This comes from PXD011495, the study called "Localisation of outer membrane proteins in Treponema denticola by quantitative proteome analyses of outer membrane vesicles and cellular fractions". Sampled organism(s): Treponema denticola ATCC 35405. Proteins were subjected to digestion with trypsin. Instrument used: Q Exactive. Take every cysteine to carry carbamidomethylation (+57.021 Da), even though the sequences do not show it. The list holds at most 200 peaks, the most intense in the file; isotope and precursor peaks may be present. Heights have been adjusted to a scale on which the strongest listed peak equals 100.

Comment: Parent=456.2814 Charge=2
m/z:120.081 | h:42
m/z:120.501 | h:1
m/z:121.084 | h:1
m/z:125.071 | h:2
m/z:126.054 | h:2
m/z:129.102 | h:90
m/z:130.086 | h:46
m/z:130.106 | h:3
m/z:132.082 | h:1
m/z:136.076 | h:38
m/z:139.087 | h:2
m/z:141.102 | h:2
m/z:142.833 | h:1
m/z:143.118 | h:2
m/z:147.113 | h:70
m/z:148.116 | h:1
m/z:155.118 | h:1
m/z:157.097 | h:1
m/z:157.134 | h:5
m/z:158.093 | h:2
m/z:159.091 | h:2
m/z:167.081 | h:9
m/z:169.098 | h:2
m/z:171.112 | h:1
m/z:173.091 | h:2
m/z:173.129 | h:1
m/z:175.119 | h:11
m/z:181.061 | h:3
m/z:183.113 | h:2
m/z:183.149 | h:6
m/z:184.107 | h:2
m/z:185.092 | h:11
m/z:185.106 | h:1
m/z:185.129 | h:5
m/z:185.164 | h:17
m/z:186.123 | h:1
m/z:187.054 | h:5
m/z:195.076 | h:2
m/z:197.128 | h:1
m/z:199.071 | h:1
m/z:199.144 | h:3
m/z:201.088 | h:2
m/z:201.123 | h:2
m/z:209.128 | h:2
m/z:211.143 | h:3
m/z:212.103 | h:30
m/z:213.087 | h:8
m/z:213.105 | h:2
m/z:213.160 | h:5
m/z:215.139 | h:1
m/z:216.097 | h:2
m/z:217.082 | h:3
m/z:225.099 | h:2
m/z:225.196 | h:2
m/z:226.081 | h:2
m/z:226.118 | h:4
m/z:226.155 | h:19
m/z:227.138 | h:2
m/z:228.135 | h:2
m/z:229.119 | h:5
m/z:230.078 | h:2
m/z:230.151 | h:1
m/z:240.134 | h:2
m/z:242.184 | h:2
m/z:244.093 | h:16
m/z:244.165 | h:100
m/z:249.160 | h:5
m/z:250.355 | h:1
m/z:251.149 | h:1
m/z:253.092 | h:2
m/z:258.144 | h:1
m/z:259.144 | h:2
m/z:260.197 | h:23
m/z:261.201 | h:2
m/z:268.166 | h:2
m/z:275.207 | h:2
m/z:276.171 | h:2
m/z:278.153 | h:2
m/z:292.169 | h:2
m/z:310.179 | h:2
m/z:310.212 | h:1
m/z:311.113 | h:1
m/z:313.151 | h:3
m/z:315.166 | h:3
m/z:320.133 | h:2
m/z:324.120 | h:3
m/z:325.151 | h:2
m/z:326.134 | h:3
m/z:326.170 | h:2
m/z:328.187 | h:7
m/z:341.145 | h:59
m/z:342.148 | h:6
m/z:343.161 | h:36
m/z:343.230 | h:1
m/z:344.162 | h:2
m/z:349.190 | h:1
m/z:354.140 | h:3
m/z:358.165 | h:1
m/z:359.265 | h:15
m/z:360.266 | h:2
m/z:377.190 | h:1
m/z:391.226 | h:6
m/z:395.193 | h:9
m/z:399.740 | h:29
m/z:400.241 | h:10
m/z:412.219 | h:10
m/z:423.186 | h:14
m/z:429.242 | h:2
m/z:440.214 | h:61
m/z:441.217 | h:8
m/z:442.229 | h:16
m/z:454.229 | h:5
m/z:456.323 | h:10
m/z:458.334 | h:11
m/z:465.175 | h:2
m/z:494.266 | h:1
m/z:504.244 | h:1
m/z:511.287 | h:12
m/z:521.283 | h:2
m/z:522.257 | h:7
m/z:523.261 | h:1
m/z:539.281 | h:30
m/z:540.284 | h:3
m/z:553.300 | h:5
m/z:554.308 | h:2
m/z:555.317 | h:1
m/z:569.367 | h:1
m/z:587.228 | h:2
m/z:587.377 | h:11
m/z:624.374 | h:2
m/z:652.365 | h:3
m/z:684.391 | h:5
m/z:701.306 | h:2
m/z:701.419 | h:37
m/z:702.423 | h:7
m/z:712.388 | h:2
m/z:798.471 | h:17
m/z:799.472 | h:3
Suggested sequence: IPNEVVIK, very high
Mods: none
Precursor error: -0.6 ppm
Matched intensity: 55%
Cleavages seen: 7 of 7
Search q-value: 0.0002
From protein: Mechanosensitive ion channel family protein (TDE_2295, Q73KC3)
Protein positions: 157-164
Organism: Treponema denticola
Observed mass: 910.548 Da
Stretches of unproven order: none
Peak labels: 129.102 y1-H2O, 147.113 y1, 440.214 internal-PNEV, 341.145 internal-PNE, 130.086 y1-NH3, 701.419 y6, 343.161 internal-NEV, 539.281 internal-PNEVV, 399.740 y7++, 260.197 y2, 798.471 y7, 442.229 internal-NEVV, 359.265 y3, 587.377 y5, 458.334 y4, 400.241 y7++ isotope, 441.217 internal-PNEV isotope, 702.423 y6 isotope, 328.187 internal-EVV, 391.226 y7-NH3++, 342.148 internal-PNE isotope, 183.149 a2, 684.391 y6-NH3, 553.300 b5, 454.229 b4, 130.106 y1-H2O isotope, 799.472 y7 isotope, 652.365 b6, 540.284 internal-PNEVV isotope, 211.143 b2, 624.374 a6, 325.151 internal-NEV-H2O, 242.184 y2-H2O, 261.201 y2 isotope, 554.308 b5 isotope, 310.179 internal-EVV-H2O, 360.266 y3 isotope, 344.162 internal-NEV isotope, 148.116 y1 isotope, 569.367 y5-H2O, 555.317 b5 2nd isotope